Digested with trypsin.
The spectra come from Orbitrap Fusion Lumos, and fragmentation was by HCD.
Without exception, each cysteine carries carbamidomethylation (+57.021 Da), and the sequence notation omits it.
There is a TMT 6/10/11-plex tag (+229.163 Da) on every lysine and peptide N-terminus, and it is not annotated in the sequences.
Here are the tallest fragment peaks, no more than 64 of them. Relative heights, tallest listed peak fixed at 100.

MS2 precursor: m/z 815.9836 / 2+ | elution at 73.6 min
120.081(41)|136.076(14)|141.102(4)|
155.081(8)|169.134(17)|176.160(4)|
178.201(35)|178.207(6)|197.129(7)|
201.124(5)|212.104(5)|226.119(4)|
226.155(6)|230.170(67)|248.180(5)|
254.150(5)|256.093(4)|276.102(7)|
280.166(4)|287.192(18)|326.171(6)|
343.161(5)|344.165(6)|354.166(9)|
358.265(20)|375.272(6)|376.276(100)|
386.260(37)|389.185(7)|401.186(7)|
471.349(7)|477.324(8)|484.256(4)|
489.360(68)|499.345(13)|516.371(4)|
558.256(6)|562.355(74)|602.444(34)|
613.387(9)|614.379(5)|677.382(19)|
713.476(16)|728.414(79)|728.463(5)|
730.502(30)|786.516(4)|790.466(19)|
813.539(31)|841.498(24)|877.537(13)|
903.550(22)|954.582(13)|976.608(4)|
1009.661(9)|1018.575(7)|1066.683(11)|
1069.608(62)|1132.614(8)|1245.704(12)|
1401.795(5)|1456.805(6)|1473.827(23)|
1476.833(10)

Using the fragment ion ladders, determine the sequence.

Precursor: m/z 815.9836; charge: 2+; neutral mass: 1629.953 Da.

y ladder as read from the C-terminus, with water plus a proton (19.018) as the base:
y1 376.276: +357.258 = K(+229.16)
y2 562.355: +186.079 = W
y3 677.382: +115.027 = D
y4 790.466: +113.084 = L/I
y5 903.550: +113.084 = L/I
y6 1018.575: +115.025 = D
y7 1132.614: +114.039 = N
y8 1245.704: +113.090 = L/I
Remaining mass between the last y ion and MH+: 385.26 = perhaps R, or G + V, after taking off the terminal +229.16 (order unknown)

b ladder, read from the N-terminal end, beginning with a proton (1.007):
b1 287.192: +286.185 = G with the terminal +229.16
b2 386.260: +99.068 = V
b3 499.345: +113.085 = L/I
b4 613.387: +114.042 = N
b5 728.414: +115.027 = D
b6 841.498: +113.084 = L/I
b7 954.582: +113.084 = L/I
b8 1069.608: +115.026 = D
Interval from the last b ion to the full peptide (MH+ less H2O): 543.34 = perhaps K(+229.16) + W (order unknown)

With a calculated mass of 1629.950 Da, GVINDILDWK is the matched peptide. Note that the steps do not separate L from I.

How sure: 99%
What each peak is: {"y1": 376.276, "y2": 562.355, "y3": 677.382, "y4": 790.466, "y5": 903.550, "y6": 1018.575, "y7": 1132.614, "y8": 1245.704, "b1": 287.192, "b2": 386.260, "b3": 499.345, "b4": 613.387, "b5": 728.414, "b6": 841.498, "b7": 954.582, "b8": 1069.608, "a2": 358.265, "a3": 471.349, "IND internal": 343.161, "cleaved tag": 230.170}